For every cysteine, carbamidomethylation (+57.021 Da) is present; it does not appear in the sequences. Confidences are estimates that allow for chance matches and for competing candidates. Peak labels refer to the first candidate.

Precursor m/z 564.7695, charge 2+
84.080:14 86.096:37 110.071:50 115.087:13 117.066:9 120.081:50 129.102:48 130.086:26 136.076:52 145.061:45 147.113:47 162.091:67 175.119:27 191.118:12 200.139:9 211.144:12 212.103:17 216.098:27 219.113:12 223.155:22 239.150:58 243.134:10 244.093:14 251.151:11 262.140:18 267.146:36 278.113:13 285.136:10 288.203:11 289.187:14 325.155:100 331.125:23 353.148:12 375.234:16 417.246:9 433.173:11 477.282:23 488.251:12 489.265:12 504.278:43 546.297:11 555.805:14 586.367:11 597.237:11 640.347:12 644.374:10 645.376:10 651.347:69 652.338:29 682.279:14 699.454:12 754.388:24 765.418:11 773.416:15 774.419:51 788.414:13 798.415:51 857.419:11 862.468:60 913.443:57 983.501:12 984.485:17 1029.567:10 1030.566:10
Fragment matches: 117.066 a2, 120.081 Imm-F, 145.061 b2, 175.119 y1, 216.098 b3, 244.093 GAD internal, 331.125 b4, 375.234 y3, 504.278 y4, 651.347 y5, 798.415 y6, 913.443 y7, 984.485 y8
Potential peptides:
1. SGADFFETVR (very high)
Modified residues: none
Elemental formula: C50H73N13O17
Mass error: -0.3 ppm
From protein: Elongation factor G (fusA, A0A0S3UJJ2)
Residues: 143-152
Species: Prevotella intermedia
Stretches of unproven order: S1-G2, T8-V9

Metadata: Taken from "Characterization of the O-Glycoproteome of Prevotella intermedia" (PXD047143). Taxonomy: Prevotella intermedia ATCC 25611 = DSM 20706. Sample conditions: strain: ATCC 25611. Proteolysis: trypsin. Run on Orbitrap Fusion Lumos.